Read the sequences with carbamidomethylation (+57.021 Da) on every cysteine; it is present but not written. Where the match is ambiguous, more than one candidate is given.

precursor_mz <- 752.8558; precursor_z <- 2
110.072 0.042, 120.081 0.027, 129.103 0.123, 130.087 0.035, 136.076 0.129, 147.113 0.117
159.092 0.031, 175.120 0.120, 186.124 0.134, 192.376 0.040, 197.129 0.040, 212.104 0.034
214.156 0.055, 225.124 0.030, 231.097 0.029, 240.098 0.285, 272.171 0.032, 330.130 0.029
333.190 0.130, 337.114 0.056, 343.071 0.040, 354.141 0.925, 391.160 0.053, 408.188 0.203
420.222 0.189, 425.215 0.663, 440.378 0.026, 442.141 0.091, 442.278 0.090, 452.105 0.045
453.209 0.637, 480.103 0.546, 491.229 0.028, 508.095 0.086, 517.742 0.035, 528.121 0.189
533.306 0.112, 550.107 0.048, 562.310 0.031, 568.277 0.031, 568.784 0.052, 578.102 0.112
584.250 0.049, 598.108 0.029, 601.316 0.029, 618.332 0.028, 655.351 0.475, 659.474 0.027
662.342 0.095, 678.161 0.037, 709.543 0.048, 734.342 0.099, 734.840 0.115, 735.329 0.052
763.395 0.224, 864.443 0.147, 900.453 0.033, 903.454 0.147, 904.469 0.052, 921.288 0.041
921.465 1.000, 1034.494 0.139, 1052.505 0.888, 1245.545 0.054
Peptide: [Gln->pyro-Glu]-QQNVMGTTEISSAR
Confidence in the match: confident
Modified residues: cyclisation to pyroglutamate on the N-terminus | Monoisotopic mass: 1503.6988 Da | Precursor mass error: -1.1 ppm | Cleavages seen: 11 of 13 | Protein match: Alsin (ALS2, Q96Q42) | Observed mass: 1503.697 Da | Residues the ladder does not order: Q1-Q2, S12-A13
Fragment assignments: 921.47 [y9], 354.14 [b3], 1052.51 [y10], 425.22 [a4], 453.21 [b4], 240.10 [b2], 763.40 [y7], 420.22 [y4], 864.44 [y8], 903.45 [y9-H2O], 1034.49 [y10-H2O], 333.19 [y3], 175.12 [y1], 533.31 [y5], 662.34 [y6], 337.11 [b3-NH3], 584.25 [b5], 212.10 [a2], 231.10 [internal TE]

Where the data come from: Origin (species): Homo sapiens. Fragmentation technique: HCD.